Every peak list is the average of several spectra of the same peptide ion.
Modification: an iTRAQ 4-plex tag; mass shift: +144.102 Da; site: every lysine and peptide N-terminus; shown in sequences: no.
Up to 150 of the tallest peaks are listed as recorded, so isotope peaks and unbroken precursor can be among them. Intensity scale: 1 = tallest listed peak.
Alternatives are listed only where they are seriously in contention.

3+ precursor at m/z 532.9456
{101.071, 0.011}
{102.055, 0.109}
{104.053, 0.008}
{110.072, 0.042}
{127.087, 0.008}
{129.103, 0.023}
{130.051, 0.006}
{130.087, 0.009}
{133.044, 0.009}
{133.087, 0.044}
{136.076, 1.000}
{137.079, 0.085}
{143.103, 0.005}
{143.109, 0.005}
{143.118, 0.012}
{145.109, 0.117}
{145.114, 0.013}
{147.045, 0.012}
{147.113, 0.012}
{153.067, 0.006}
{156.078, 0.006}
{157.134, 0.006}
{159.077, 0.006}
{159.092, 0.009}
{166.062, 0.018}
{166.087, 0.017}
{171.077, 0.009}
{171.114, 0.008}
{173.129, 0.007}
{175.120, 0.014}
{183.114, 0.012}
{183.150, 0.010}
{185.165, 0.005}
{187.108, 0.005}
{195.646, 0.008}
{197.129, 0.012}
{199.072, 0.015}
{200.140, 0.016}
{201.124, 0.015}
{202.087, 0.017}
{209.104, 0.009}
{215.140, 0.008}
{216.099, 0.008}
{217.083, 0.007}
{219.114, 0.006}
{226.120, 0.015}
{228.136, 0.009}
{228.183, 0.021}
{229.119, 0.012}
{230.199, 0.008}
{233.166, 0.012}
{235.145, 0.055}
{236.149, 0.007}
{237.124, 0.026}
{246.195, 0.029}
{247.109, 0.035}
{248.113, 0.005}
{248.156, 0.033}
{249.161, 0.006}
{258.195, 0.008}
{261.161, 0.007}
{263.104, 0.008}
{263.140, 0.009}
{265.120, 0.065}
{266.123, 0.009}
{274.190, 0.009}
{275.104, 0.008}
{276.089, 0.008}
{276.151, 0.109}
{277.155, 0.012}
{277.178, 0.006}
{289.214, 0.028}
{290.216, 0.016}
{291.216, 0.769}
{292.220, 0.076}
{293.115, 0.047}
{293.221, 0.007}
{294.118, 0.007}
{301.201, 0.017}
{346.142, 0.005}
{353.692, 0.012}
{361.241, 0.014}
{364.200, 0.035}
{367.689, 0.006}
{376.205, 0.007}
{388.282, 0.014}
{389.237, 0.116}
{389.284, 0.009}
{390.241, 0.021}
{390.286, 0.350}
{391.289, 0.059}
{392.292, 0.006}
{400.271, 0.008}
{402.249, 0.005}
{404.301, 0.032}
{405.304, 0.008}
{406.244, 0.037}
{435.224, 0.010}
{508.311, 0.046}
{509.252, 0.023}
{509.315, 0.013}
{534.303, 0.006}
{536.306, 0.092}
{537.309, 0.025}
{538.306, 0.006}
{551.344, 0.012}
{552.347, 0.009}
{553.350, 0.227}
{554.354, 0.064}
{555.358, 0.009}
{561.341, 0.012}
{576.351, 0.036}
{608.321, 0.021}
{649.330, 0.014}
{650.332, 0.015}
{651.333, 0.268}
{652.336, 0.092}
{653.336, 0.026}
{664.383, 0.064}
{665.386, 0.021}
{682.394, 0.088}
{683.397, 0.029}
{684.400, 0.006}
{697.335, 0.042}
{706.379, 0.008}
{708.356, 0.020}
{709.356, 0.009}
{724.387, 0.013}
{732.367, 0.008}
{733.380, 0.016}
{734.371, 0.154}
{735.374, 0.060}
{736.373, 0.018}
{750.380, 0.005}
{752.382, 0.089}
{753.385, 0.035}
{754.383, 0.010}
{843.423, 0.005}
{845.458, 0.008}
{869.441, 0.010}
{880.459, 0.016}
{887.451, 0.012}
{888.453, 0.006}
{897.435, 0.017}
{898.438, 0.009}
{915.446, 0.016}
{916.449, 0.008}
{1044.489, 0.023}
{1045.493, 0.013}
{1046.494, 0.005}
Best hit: MLFDTYEYVK [confident]
Modifications: only the fixed ones | Formula: C70[13C]6H113N13[15N]2O20S | Calculated monoisotopic mass: 1595.8149 Da | Share of listed intensity explained: 82% | Backbone bonds with an ion: 9 of 9 | Stretches of unproven order: none
Peaks accounted for:
136.076,immonium Y
291.216,y1
390.286,y2
651.333,b4
553.350,y3
734.371,b5-18
145.109,cleaved tag
389.237,b2
276.151,b1
102.055,immonium E
652.336,b4 isotope
536.306,b3
752.382,b5
682.394,y4
137.079,immonium Y isotope
292.220,y1 isotope
265.120,int TY
554.354,y3 isotope
664.383,y4-18
735.374,b5-18 isotope
391.289,y2 isotope
235.145,int YV-28
293.115,int YE
508.311,a3
753.385,b5 isotope
247.109,int TY-18
248.156,a1
683.397,y4 isotope
653.336,b4 2nd isotope
237.124,int TY-28
537.309,b3 isotope
1044.489,b7
390.241,b2 isotope
665.386,y4-18 isotope
736.373,b5-18 2nd isotope
897.435,b6-18
915.446,b6
199.072,int DT-18
361.241,a2
1045.493,b7 isotope
509.315,a3 isotope
724.387,a5
233.166,int LF-28
887.451,a6
277.155,b1 isotope
754.383,b5 2nd isotope
555.358,y3 2nd isotope
266.123,int TY isotope
274.190,y1-17
898.438,b6-18 isotope
263.140,int YV
263.104,int FD
916.449,b6 isotope
845.458,y5
275.104,int YE-18
195.646,y2^2
104.053,immonium M
261.161,int LF
294.118,int YE isotope
236.149,int YV-28 isotope
217.083,int DT
293.221,y1 2nd isotope
277.178,y3^2
249.161,a1 isotope
538.306,b3 2nd isotope
392.292,y2 2nd isotope
888.453,a6 isotope
684.400,y4 2nd isotope
248.113,int TY-18 isotope
1046.494,b7 2nd isotope

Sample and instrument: The sample material stems from Plasmodium falciparum. The fragments were produced by HCD.